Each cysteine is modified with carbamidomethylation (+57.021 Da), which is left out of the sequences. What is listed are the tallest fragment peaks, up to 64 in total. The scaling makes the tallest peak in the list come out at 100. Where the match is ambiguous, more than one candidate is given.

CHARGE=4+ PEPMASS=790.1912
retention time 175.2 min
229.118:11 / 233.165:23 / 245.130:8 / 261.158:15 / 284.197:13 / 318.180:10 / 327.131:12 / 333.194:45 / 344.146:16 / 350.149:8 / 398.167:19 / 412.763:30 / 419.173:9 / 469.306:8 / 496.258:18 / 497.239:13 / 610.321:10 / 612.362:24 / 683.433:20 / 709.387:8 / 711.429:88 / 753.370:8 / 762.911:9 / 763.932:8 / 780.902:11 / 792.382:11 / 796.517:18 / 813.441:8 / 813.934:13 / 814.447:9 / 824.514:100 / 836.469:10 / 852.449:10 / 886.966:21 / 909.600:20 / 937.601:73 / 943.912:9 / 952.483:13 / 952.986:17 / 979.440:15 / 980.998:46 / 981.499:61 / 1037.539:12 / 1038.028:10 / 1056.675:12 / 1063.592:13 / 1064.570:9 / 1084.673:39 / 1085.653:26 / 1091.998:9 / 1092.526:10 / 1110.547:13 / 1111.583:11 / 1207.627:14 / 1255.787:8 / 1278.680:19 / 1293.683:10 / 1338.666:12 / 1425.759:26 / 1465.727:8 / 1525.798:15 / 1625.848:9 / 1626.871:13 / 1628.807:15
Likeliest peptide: RLGVWVLLFLGMFTVFAWRLNAAYWK (secure, 99%)
Mods: none | Elemental formula: C158H229N37O30S | Mass error: +3.3 ppm | Matched intensity: 63% | Bonds covered: 15 of 25 | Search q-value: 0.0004 | Species: Cupriavidus metallidurans | Neutral mass: 3156.736 Da
Peak identities:
  824.514 b7
  711.429 b6
  937.601 b8
  981.499 y16++ isotope
  980.998 y16++
  333.194 y2
  1084.673 b9
  412.763 b7++
  1425.759 y11
  612.362 b5
  886.966 y14++
  909.600 a8
  683.433 a6
  1278.680 y10
  796.517 a7
  496.258 y3
  952.986 y15++ isotope
  1207.627 y9
  952.483 y15++
  1037.539 y17++
  1056.675 a9
  318.180 FLG internal
  762.911 y12++
  1625.848 y13
  813.441 y13++
  350.149 YW internal
  469.306 b8++

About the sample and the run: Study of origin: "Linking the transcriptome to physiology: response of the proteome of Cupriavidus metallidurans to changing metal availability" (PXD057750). The sample was prepared from Cupriavidus metallidurans CH34. Sample conditions: medium: Tris-buffered mineral salt medium with sodium gluconate. The protein sample was treated with trypsin for digestion. Peptides were fragmented with HCD and the spectra were recorded on Orbitrap Exploris 480.